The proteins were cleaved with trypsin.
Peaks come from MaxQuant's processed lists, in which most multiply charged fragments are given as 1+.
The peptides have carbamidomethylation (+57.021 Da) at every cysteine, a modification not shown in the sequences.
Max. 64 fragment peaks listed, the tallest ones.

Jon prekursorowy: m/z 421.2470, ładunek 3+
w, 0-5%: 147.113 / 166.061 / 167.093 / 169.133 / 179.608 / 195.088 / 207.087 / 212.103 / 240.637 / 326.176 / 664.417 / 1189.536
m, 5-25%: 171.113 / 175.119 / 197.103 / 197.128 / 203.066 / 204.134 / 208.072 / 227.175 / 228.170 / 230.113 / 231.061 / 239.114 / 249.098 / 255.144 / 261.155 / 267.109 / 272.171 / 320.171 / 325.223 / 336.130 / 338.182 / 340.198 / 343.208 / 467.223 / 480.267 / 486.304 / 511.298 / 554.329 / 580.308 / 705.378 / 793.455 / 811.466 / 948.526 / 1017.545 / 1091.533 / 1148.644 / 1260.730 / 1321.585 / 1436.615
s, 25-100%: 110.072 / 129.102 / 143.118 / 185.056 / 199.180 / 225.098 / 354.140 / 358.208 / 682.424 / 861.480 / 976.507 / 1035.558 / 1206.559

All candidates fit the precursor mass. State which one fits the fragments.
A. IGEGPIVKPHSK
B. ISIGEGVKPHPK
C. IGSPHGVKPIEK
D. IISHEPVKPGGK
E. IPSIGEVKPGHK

Answer: D

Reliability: 0.99
Fragment ions: imm(H) 110.072, y1-H2O 129.102, y1 147.113, y4²⁺ 179.608, a2 199.180, y2 204.134, internal-PGG 212.103, b2 227.175, y3 261.155, internal-ISH-H2O 320.171, internal-PVK 325.223, internal-SHE-H2O 336.130, internal-ISH 338.182, y4-H2O 340.198, internal-SHE 354.140, y4 358.208, internal-ISHE 467.223, y5 486.304, b5 580.308, y7 682.424, y8-H2O 793.455, y8 811.466, y9 948.526, y10-H2O 1017.545, y10 1035.558, y11 1148.644